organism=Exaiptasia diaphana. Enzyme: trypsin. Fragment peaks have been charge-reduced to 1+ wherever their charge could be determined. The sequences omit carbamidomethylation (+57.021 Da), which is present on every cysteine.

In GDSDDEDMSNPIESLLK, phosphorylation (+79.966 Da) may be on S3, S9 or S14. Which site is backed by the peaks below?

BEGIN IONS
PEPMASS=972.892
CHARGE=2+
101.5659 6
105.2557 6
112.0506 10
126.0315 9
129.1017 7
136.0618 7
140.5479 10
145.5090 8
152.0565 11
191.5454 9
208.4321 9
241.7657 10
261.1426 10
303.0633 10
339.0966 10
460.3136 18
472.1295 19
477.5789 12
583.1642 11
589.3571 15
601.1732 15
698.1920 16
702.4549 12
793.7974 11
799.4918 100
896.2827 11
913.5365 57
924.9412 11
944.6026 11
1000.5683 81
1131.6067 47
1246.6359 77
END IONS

The modified residue is S3: GDS(+79.97)DDEDMSNPIESLLK. Checked against y9 at 1000.5683, y10 at 1131.6067 and y11 at 1246.6359: S3 fits, no fit for S9. Localization to S3 is in line with y7 at 799.4918, y9 at 1000.5683 and y11 at 1246.6359; localization to S14 is not.

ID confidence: confident, 99%
Assignments: 129.1017 y1-H2O, 460.3136 y4, 472.1295 b5-H3PO4, 589.3571 y5, 601.1732 b6-H3PO4, 799.4918 y7, 913.5365 y8, 1000.5683 y9, 1131.6067 y10, 1246.6359 y11